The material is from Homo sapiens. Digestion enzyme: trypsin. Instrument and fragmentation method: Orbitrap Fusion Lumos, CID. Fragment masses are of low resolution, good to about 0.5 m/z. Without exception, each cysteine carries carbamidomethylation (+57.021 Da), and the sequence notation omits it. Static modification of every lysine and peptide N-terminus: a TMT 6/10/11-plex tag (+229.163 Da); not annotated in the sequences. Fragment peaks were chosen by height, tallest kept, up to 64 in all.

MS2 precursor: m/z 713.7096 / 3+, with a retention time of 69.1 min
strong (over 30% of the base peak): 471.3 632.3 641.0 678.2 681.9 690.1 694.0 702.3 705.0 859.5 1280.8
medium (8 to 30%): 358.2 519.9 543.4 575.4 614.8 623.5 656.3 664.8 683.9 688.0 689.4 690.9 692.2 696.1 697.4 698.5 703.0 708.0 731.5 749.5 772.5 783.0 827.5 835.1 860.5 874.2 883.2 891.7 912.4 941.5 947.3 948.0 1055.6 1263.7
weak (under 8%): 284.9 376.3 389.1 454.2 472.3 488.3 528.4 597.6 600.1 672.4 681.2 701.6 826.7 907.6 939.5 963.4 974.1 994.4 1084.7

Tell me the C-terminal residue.
Arginine, written R.

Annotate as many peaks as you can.
b1 or y3-NH3 358.2 | b2-NH3 454.2 | b2 or y8++ 471.3 | y4 488.3 | y9++ 528.4 | y5 575.4 | b8++ 600.1 | y11++ 641.0 | y6-H2O 672.4 | y12++ 705.0 | prec-H2O+++ 708.0 | b4 731.5 | b11++ 783.0 | y7 827.5 | y14++ 835.1 | b5 859.5 | b5 M+1 860.5 | b13-H2O++ 874.2 | b13++ 883.2 | y15++ 891.7 | y8 941.5 | b15-H2O++ 974.1 | y9 1055.6 | b7 1084.7 | y11-NH3 1263.7 | y11 1280.8

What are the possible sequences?
QIPYQPQNNHDSLLSR (firm)

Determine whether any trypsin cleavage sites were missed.
None.

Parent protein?
Tubby-related protein 3 (TULP3, O75386), residues 334 to 349.

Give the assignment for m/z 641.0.
Ion y11++ is the peak at m/z 641.0: the last 11 residues (PQNNHDSLLSR), charge 2+.